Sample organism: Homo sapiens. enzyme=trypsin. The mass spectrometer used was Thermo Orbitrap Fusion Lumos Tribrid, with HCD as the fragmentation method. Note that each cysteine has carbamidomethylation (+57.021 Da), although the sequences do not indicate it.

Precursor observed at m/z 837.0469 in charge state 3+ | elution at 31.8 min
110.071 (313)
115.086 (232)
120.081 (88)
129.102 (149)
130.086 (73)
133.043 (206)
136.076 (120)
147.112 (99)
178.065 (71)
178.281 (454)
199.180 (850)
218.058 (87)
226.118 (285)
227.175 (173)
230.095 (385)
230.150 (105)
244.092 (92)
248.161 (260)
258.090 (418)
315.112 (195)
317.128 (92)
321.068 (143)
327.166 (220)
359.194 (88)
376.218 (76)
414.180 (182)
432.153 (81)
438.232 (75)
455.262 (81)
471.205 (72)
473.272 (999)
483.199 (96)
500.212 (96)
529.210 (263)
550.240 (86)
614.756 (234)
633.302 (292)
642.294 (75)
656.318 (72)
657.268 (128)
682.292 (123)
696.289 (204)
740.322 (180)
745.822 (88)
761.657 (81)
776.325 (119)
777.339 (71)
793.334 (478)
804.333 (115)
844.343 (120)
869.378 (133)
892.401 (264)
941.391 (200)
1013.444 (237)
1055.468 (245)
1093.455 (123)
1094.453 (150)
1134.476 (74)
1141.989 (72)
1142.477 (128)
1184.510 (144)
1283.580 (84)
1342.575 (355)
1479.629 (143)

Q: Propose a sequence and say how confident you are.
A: {"LLPCGVDQFHGTEYVCCPQTK": "99%"}

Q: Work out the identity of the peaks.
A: 473.272 y4 | 199.180 a2 | 793.334 y6 | 258.090 internal PC | 230.095 internal PC-CO | 1342.575 y11 | 110.071 imm. H | 633.302 y5 | 226.118 internal PQ | 892.401 y7 | 529.210 internal PCGVD | 248.161 y2 | 1055.468 y8 | 1013.444 y17²⁺ | 327.166 internal PQT | 133.043 imm. C(cam) | 315.112 internal PCG | 414.180 internal PCGV | 740.322 y12²⁺ | 227.175 b2 | 129.102 y1-H2O | 1184.510 y9 | 321.068 internal CC | 1479.629 y12 | 869.378 y14-NH3²⁺ | 657.268 internal PCGVDQ | 1093.455 y18²⁺ | 136.076 imm. Y | 230.150 y2-H2O | 147.112 y1 | 317.128 internal CGV | 244.092 internal DQ | 359.194 y3-NH3 | 120.081 imm. F | 218.058 internal CG | 432.153 internal CGVD | 761.657 y19³⁺ | 455.262 y4-H2O | 376.218 y3 | 130.086 y1-NH3 | 1141.989 y19²⁺